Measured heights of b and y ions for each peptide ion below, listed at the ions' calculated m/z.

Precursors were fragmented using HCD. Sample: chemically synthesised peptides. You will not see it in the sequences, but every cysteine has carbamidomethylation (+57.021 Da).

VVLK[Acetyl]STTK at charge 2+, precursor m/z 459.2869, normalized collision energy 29
719.430 ... 100 (y6+), 199.144 ... 28 (b2+), 606.346 ... 25 (y5+)
818.498 ... 19 (y7+), 436.240 ... 16 (y4+), 360.219 ... 12 (y6++)
349.208 ... 4 (y3+), 409.753 ... 3 (y7++), 147.113 ... 2 (y1+)
248.160 ... 2 (y2+)

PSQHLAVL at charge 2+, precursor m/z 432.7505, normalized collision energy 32
282.150 ... 100 (b5++), 450.210 ... 96 (b4+), 317.669 ... 88 (b6++)
634.331 ... 73 (b6+), 563.294 ... 35 (b5+), 132.102 ... 29 (y1+)
231.170 ... 25 (y2+), 225.608 ... 17 (b4++), 733.399 ... 10 (b7+)
313.151 ... 9 (b3+), 185.092 ... 4 (b2+), 367.203 ... 4 (b7++)
767.441 ... 3 (y7+), 552.350 ... 2 (y5+)

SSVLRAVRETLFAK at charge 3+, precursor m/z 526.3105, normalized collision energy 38
680.391 ... 100 (b12++), 606.857 ... 73 (b11++), 147.113 ... 62 (y1+)
550.315 ... 41 (b10++), 715.909 ... 40 (b13++), 218.150 ... 27 (y2+)
435.269 ... 8 (b8++), 499.791 ... 8 (b9++), 175.071 ... 7 (b2+)
365.218 ... 6 (y3+), 274.140 ... 5 (b3+), 543.325 ... 4 (b5+)
745.446 ... 4 (y13++), 517.803 ... 2 (y9++), 614.362 ... 2 (b6+)
652.396 ... 2 (y11++), 713.430 ... 2 (b7+), 183.113 ... 1 (y3++)
387.224 ... 1 (b4+), 708.393 ... 1 (y6+)